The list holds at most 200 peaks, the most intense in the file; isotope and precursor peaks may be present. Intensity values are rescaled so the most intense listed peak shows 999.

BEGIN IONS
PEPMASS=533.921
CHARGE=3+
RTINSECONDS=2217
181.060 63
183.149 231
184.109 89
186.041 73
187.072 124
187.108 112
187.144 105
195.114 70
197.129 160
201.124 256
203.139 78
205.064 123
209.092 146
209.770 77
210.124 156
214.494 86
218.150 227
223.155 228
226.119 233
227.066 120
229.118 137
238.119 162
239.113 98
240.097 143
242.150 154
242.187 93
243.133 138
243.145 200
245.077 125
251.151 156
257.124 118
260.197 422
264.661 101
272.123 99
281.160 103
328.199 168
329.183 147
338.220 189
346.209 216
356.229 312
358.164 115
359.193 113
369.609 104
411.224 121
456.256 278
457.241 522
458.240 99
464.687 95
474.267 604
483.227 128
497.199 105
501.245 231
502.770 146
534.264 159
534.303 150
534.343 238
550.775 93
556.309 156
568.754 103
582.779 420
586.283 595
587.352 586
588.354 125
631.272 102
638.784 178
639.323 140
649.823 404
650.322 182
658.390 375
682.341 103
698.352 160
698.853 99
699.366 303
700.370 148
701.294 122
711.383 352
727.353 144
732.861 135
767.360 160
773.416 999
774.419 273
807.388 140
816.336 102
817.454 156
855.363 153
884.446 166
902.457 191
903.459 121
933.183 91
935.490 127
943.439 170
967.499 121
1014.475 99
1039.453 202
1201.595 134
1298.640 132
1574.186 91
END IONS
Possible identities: {"M(ox)GPPSFSDSRFDLK": "90%"}
Modifications: oxidation on M1 | Molecular formula: C70H106N18O23S | Explained intensity: 11% | Bond coverage: 5 of 13 | Observed mass: 1598.741 Da | Residues the ladder does not order: M1-G2, S5-F6, S7-D12, L13-K14
Fragment matches: 260.197 is y2 +LK, 967.499 is y8, 1201.595 is y10 +SF, 1298.640 is y11 +P, 649.823 is y11²⁺, 698.352 is y12²⁺ +P, 205.064 is b2 +M(ox)G, 242.187 is y2-H2O, 238.119 is b3-CH4SO, 650.322 is y11²⁺ iso1, 698.853 is y12²⁺ iso1

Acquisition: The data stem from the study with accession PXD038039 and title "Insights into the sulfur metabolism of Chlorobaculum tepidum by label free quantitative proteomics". The sample was sourced from Chlorobaculum tepidum TLS. The sample: material: extracellular sulfur globules; time: 20 hours post incubation. The peptides come from proteins digested with trypsin. The data were collected using HCD fragmentation.